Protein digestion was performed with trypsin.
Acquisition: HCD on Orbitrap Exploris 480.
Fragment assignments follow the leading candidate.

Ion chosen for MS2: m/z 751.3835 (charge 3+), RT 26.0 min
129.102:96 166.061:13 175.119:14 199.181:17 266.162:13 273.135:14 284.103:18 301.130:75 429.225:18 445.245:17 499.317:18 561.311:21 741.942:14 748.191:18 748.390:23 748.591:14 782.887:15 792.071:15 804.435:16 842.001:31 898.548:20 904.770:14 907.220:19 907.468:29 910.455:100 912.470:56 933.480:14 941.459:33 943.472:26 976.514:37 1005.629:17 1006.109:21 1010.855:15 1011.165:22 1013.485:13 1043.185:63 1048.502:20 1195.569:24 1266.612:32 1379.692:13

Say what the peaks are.
y(1) +R = 175.119; y(6) = 561.311; y(9) +SGV = 804.435; y(10) +E = 933.480; y(11) +D = 1048.502; y(12) +F = 1195.569; y(13) +A = 1266.612; y(14) +I = 1379.692; y(18)^2 = 912.470; y(19)^2 +K = 976.514; b(2) +YH = 301.130; b(3) +K = 429.225; a(2) = 273.135; int PTFV = 445.245

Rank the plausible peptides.
YHKPTFVIAFDESGVGKGSGR
Estimated probability: 90%

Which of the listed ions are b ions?
b2 and b3.

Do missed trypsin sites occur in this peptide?
The missed-cleavage count is 1, with no cut after K17.